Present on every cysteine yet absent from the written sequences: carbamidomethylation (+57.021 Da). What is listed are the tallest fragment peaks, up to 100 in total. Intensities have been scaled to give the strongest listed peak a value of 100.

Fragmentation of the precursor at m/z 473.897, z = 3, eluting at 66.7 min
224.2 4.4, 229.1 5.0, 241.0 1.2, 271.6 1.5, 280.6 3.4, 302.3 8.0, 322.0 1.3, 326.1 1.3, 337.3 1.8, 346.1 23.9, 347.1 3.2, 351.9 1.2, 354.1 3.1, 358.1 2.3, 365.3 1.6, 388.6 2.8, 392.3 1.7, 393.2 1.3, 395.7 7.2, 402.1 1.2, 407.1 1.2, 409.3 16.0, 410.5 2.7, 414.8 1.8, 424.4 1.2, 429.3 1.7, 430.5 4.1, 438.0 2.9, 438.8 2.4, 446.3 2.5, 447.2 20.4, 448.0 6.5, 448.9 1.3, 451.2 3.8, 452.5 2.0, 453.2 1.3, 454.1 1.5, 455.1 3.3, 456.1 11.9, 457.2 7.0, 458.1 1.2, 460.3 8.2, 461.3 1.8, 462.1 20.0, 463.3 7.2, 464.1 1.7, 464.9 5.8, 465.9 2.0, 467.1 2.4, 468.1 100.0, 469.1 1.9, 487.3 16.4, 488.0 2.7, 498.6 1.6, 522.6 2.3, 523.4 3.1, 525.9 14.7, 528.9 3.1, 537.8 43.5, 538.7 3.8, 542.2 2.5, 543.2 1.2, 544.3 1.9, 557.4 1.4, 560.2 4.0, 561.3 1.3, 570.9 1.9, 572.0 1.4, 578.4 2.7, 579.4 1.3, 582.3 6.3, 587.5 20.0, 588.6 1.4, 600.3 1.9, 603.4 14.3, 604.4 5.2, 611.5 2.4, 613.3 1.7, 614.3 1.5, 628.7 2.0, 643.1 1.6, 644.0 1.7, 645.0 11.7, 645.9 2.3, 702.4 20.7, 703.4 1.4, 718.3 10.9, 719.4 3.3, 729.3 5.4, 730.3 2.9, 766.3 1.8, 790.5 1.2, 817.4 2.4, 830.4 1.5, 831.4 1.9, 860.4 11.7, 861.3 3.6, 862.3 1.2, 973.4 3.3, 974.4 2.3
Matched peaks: 346.1 y3, 447.2 y4, 560.2 y5, 229.1 b2, 358.1 b3, 729.3 b6, 860.4 b7, 973.4 b8, 487.3 b8++, 537.8 b9++, 587.5 y10-H2O++, 645.0 y11-H2O++, 582.3 b5-H2O, 468.1 precursor-H2O+++, 448.0 y4 M+1, 561.3 y5 M+1, 730.3 b6 M+1, 861.3 b7 M+1, 974.4 b8 M+1
Leading candidate: IDELEEMLTGNR
Assignment confidence: secure, 99%
Runners-up: none found
Modifications: none
Chemical formula: C58H98N16O23S
Backbone bonds with an ion: 6 of 11
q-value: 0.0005
Observed mass: 1418.669 Da
Residues the ladder does not order: I1-D2, L4-E6, G10-R12

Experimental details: Peptides were generated by digestion with trypsin. The fragmentation method was CID. Low-resolution MS/MS; allow 0.5 m/z on fragment masses.